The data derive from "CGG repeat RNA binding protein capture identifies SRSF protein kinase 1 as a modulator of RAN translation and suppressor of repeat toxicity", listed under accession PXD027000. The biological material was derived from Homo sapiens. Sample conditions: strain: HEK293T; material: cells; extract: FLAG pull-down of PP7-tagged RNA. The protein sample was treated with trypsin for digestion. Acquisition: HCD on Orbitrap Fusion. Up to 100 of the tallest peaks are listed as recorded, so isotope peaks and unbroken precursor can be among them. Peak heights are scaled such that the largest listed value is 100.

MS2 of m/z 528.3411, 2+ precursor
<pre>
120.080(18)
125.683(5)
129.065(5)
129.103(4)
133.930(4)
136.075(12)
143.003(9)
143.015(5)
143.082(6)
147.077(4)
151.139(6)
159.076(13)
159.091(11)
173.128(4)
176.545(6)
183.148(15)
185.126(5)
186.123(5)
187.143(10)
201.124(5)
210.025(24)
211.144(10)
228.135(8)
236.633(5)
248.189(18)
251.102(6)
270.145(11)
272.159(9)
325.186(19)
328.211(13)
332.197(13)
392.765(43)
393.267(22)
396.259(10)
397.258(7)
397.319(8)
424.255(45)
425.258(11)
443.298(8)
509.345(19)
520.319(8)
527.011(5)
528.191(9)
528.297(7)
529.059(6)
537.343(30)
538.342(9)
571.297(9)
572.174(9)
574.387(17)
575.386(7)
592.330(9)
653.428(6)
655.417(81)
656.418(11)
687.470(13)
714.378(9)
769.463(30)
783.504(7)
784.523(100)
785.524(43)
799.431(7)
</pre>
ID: TGIPLNVLPK[Label:2H(4)] (very high, 99%)
Modifications: a SILAC label on K10
Elemental formula: C49H82[2H]4N12O13
Monoisotopic mass: 1054.6688 Da
Precursor mass error: -1.1 ppm
Share of listed intensity explained: 45%
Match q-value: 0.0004
From protein: Protein LTV1 homolog (LTV1, Q96GA3)
Location: 382-391
Organism: Homo sapiens
Neutral mass: 1054.668 Da
Peak annotations:
151.139  y1
248.189  y2
574.387  y5
687.470  y6
784.523  y7
392.765  y7++
159.076  b2
272.159  b3
325.186  internal PLN
424.255  internal PLNV
537.343  internal PLNVL
393.267  y7++ isotope
425.258  internal PLNV isotope
538.342  internal PLNVL isotope
575.386  y5 isotope
785.524  y7 isotope